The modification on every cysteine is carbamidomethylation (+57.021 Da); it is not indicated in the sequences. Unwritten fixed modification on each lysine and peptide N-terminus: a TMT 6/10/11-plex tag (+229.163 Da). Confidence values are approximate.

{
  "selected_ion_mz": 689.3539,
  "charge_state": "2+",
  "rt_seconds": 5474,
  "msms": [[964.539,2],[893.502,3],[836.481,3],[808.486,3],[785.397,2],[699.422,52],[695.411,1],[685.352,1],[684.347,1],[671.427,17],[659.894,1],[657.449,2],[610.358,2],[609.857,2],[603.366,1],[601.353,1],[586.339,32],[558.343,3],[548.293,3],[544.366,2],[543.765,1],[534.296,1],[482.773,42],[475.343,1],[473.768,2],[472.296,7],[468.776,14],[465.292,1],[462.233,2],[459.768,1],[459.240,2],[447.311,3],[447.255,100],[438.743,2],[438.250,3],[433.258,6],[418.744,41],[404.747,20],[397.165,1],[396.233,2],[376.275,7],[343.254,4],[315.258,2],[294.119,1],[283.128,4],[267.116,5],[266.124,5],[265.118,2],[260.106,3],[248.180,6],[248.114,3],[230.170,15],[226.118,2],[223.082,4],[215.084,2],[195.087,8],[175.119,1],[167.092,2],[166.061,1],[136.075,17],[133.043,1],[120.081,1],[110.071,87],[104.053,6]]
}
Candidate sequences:
- LENLHGAMYT: very high
PTMs: only the fixed ones; Chemical formula: C58[13C]4H97N14[15N]O18S; Precursor error: -2.1 ppm; Protein match: E3 ubiquitin-protein ligase RNF181 (Rnf181, Q9CY62); Order taken from the database: Y9-T10
Fragment matches: 447.255 -> b6^2, 110.071 -> imm. H, 699.422 -> b4, 482.773 -> b7^2, 418.744 -> b5^2, 586.339 -> b3, 671.427 -> a4, 136.075 -> imm. Y, 230.170 -> cleaved tag, 195.087 -> int HG, 472.296 -> b2, 104.053 -> imm. M, 266.124 -> int HGA, 283.128 -> y2, 343.254 -> b1, 558.343 -> a3, 260.106 -> int GAM, 438.250 -> b6-18^2, 836.481 -> b5, 893.502 -> b6, 548.293 -> b8^2, 808.486 -> a5, 265.118 -> y2-18, 964.539 -> b7, 438.743 -> b6-17^2, 167.092 -> int HG-28, 473.768 -> b7-18^2, 315.258 -> a1, 397.165 -> int HGAM

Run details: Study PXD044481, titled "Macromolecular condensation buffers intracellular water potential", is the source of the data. The sample material stems from Mus musculus. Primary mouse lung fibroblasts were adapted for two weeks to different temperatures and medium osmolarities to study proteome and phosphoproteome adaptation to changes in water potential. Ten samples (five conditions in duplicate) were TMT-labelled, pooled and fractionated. Recorded for this sample: material: primary lung fibroblasts; tmt channels: control, hypoosmotic, hyperosmotic, low temperature, high temperature (duplicates) mixed in one run. enzyme=trypsin. Peptides were fragmented with HCD and the spectra were recorded on Q Exactive.